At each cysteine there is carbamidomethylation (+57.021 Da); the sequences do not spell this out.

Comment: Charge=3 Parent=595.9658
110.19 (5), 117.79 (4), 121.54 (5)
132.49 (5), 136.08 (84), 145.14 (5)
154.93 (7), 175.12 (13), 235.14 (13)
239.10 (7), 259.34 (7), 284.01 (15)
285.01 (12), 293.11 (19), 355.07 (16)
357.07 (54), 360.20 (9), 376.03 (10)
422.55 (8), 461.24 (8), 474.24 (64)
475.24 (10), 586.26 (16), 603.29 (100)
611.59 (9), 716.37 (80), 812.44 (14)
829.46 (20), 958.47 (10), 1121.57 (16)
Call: VYSNSIYELLENGQR isolated at M+1 0.90
Matched intensity: 67%
Source protein: Stimulator of interferon genes protein (STING1, Q86WV6)
Residues whose order the peaks leave open: V1-I6, Y7-E8, G13-Q14
Peak assignments: 136.08 is Y immonium | 175.12 is y1 | 235.14 is a2 | 293.11 is internal-YE | 360.20 is y3 | 474.24 is y4 | 586.26 is y5-17 | 603.29 is y5 | 716.37 is y6 | 829.46 is y7 | 1121.57 is y9

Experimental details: The sample under study is from Homo sapiens. Digestion enzyme: trypsin. For these spectra the fragmentation method was HCD.